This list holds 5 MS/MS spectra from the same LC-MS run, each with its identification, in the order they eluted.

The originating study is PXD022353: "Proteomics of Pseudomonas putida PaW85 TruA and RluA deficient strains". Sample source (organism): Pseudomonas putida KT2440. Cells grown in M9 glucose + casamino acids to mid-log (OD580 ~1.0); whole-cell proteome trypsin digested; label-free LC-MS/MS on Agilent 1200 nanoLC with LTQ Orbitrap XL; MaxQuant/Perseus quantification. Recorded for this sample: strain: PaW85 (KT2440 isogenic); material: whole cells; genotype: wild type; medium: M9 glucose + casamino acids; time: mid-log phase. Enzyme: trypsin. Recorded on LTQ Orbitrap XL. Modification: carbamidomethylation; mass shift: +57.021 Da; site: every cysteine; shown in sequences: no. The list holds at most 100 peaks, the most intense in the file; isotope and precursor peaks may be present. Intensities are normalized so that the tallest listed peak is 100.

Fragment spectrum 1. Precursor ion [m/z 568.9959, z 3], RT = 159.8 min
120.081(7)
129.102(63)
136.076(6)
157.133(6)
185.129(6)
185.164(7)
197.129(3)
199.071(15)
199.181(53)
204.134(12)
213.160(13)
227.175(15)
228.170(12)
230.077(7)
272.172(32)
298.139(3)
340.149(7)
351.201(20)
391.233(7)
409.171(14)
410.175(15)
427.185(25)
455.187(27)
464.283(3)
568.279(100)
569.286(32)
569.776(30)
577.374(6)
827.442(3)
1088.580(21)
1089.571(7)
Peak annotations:
y2 204.134
y3 351.201
y4 464.283
y5 577.374
y10 1088.580
b2 227.175
y1-H2O 129.102
a2 199.181
int. VKY 391.233
imm(F) 120.081
imm(Y) 136.076
Top hit: LLVKYPDNGQLIFGK (very likely)
Modified residues: none | Share of listed intensity explained: 37%

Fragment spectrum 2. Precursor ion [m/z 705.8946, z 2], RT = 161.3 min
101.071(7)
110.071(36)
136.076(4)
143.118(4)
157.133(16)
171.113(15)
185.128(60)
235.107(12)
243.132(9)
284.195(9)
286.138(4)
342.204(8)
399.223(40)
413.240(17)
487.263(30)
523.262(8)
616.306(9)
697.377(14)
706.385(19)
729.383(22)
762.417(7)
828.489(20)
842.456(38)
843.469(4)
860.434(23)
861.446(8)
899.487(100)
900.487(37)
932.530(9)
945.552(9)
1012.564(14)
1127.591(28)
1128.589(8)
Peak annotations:
y8 842.456
y9 899.487
y10 1012.564
y11 1127.591
b2 185.128
b3 284.195
b4 399.223
a2 157.133
precursor-NH3²⁺ 697.377
int. AV-CO 143.118
int. AV 171.113
int. AVD 286.138
y9+i 900.487
y11+i 1128.589
Top hit: LAVDIGPVIDAEAK (very likely)
Modified residues: none | Share of listed intensity explained: 60%

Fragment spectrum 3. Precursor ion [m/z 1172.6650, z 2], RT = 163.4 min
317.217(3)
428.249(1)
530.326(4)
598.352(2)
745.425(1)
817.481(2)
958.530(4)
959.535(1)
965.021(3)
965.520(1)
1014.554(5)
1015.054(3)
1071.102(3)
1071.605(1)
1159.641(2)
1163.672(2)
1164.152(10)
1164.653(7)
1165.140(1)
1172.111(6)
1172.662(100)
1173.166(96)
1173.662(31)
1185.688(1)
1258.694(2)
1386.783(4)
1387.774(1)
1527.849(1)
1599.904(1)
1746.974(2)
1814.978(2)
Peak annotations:
y3 317.217
y5 530.326
y8 817.481
y11 1159.641
y12 1258.694
y13 1386.783
y15 1599.904
y16 1746.974
b4 428.249
b6 598.352
b7 745.425
b9 958.530
b11 1185.688
b14 1527.849
b17 1814.978
b18²⁺ 965.021
b19²⁺ 1014.554
b20²⁺ 1071.102
precursor-H2O²⁺ 1163.672
precursor-NH3²⁺ 1164.152
precursor²⁺ 1172.662
b9+i 959.535
b18²⁺+i 965.520
b19²⁺+i 1015.054
b20²⁺+i 1071.605
precursor-NH3²⁺+i 1164.653
precursor²⁺+i 1173.166
precursor²⁺+2i 1173.662
Top hit: KAVEGLFNVKVENVSTVNVLGK (near certain)
Modified residues: none | Share of listed intensity explained: 97%

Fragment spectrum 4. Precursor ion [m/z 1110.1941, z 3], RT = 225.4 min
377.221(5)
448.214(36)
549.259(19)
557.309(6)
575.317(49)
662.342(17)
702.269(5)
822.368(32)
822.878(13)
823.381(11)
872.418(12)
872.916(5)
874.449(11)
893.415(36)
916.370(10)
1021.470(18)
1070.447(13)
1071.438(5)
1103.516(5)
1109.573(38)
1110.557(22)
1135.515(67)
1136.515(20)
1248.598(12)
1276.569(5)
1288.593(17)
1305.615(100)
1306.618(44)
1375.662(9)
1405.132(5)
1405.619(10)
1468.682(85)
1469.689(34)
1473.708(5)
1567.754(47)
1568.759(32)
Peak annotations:
y4 448.214
y5 549.259
y6 662.342
y7 822.368
y8 893.415
y9 1021.470
y10 1135.515
y11 1248.598
y12 1305.615
y13 1468.682
y14 1567.754
b5 575.317
b8 874.449
b12 1276.569
b13 1375.662
y12-NH3 1288.593
b5-H2O 557.309
y10+i 1136.515
y12+i 1306.618
y13+i 1469.689
y14+i 1568.759
Top hit: VLFSQPMASEADVDATVVYGINQACLTGSER (near certain)
Modified residues: only the fixed ones | Share of listed intensity explained: 81%

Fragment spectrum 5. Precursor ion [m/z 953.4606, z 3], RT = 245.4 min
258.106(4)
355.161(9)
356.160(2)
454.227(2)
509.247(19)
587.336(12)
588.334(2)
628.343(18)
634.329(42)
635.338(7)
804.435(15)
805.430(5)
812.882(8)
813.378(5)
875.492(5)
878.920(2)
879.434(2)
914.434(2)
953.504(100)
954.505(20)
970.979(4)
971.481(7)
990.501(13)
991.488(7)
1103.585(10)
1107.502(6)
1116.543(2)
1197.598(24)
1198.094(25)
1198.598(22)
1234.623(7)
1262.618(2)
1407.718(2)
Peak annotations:
y6 634.329
y8 804.435
y10 990.501
y11 1103.585
y12 1234.623
b5 509.247
b11 1107.502
b15²⁺ 812.882
int. EQ 258.106
y6+i 635.338
b15²⁺+i 813.378
Top hit: HASNVPQCAAAFEQLMLDAGLPSGAFR (very likely)
Modified residues: only the fixed ones | Share of listed intensity explained: 33%